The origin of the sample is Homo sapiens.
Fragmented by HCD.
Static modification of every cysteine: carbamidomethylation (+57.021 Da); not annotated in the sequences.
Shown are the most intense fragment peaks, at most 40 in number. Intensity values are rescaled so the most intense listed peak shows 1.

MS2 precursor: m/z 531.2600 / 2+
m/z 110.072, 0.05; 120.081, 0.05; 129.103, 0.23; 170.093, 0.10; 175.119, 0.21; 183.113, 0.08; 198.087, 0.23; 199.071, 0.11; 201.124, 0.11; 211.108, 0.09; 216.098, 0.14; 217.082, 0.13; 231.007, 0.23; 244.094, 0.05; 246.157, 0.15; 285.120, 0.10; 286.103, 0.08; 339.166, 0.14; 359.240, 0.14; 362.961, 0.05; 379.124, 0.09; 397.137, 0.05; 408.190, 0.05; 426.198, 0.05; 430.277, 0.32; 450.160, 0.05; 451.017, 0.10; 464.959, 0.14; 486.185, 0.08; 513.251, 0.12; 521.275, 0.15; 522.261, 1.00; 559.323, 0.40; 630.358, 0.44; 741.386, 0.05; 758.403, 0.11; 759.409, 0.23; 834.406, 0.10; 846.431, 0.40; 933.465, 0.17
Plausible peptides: {"QSSEAEALAR": 0.90}
Mods: none; Molecular formula: C42H72N14O18; Precursor error: -8.9 ppm; Intensity explained: 67%; Observed mass: 1060.505 Da; Order not fixed by the main ion series: none
Identified fragments: 175.119 -> y1, 246.157 -> y2, 359.240 -> y3, 430.277 -> y4, 559.323 -> y5, 630.358 -> y6, 759.409 -> y7, 846.431 -> y8, 933.465 -> y9, 216.098 -> b2, 741.386 -> y7-H2O, 198.087 -> b2-H2O, 199.071 -> b2-NH3, 285.120 -> b3-H2O, 286.103 -> b3-NH3, 486.185 -> b5-NH3, 522.261 -> precursor-H2O^2, 217.082 -> internal SE